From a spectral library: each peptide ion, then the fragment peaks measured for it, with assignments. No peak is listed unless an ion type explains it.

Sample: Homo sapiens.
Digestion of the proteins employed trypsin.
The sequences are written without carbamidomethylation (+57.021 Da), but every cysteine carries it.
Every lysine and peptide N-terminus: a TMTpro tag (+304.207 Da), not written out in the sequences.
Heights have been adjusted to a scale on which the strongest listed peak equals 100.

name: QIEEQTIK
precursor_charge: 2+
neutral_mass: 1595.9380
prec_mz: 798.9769
mzs: [305.214,405.278,433.273,451.320,518.362,546.357,564.404,647.401,665.452,675.400,775.501,776.444,793.510,804.442,904.501,922.552,932.501,1005.552,1015.538,1033.548,1051.594,1128.620,1146.633,1164.678]
intensities: [26.1,21.6,100.0,69.1,11.9,29.4,22.1,5.6,21.9,35.5,3.0,5.0,10.7,29.0,4.9,10.1,28.9,4.3,13.7,20.8,10.7,7.6,7.7,8.6]
ann: ["tag ion","a1","b1","y1","a2","b2","y2","a3","y3","b3","y4-H2O","a4","y4","b4","a5","y5","b5","a6","b6-H2O","b6","y6","b7-H2O","b7","y7"]
Estimated confidence: firm, 99%

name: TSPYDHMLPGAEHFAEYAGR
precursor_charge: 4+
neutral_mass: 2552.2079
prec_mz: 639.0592
mzs: [110.072,120.081,136.076,155.081,158.092,175.119,215.114,225.098,253.093,257.140,267.109,269.107,285.135,376.150,384.134,406.262,475.284,492.220,493.294,595.283,666.320,753.411,813.389,868.438,950.448,977.502,987.486,1005.496,1136.536,1207.550,1249.621,1304.603]
intensities: [100.0,8.5,4.3,4.9,4.3,7.2,2.9,3.6,4.3,3.0,2.4,3.5,2.8,3.9,2.9,4.6,3.8,3.9,13.2,5.9,18.4,2.8,15.6,21.8,6.5,8.6,2.5,23.5,9.2,2.5,6.2,7.2]
ann: ["imm. H","imm. F","imm. Y","internal-PG","y1-NH3","y1","y2-NH3","internal-DH-CO","internal-DH","internal-HF-CO","internal-EH","internal-HM","internal-HF","internal-PYD","internal-DHM","b1","b2-H2O","internal-PGAEH","b2","y5","y6","b4","y7","b5","y8","a6","b6-H2O","b6","b7","y11","b8","y12"]
Estimated confidence: firm, 99%